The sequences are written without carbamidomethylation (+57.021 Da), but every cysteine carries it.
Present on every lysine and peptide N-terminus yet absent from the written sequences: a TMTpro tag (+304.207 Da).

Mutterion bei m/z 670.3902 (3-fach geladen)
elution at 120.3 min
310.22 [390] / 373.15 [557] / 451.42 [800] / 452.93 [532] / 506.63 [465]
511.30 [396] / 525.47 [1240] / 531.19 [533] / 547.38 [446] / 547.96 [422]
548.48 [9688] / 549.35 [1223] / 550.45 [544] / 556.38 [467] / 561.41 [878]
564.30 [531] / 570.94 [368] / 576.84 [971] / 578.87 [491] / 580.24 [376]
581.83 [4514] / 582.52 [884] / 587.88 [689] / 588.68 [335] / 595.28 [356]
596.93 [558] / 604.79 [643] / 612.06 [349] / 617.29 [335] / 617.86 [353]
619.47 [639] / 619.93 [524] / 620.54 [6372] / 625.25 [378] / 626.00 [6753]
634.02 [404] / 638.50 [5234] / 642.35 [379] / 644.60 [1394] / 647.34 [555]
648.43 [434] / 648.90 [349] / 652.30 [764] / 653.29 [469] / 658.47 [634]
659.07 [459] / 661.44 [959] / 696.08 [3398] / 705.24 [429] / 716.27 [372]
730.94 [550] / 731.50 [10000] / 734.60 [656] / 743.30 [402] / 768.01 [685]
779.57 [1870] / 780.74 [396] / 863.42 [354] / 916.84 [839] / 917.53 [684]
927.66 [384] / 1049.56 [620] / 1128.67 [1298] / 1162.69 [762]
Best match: QTLTDWLLDAPK
Confidence: firm
Close rivals: nothing close
Modifications: only the fixed ones
Molecular formula: C80[13C]14H151N17[15N]4O26
Mass error: -0.1 ppm
Explained intensity: 50%
Bond coverage: 8 of 11
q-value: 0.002
From protein: Synaptojanin-1 (Synj1, Q8CHC4)
Peak annotations: y(1) = 451.42 | b(6)^2 = 525.47 | y(2) = 548.48 | y(2) M+1 = 549.35 | b(7)^2 = 581.83 | b(8)^2 = 638.50 | b(3) = 647.34 | b(9)^2 = 696.08 | b(10)^2 = 731.50 | y(4) = 734.60 | b(5) = 863.42 | b(6) = 1049.56 | y(7)-H2O = 1128.67 | b(7) = 1162.69

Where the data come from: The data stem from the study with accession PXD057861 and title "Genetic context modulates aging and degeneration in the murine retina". The sample under study is from Mus musculus. Conditions of this sample: material: retina; mixed conditions: nine mouse strains at 4, 12 and 18 months, both sexes, plus pooled carrier channel. Enzymatic digestion was performed using trypsin. These are CID spectra acquired on Orbitrap Eclipse. Expect fragment mass errors of up to 0.5 m/z.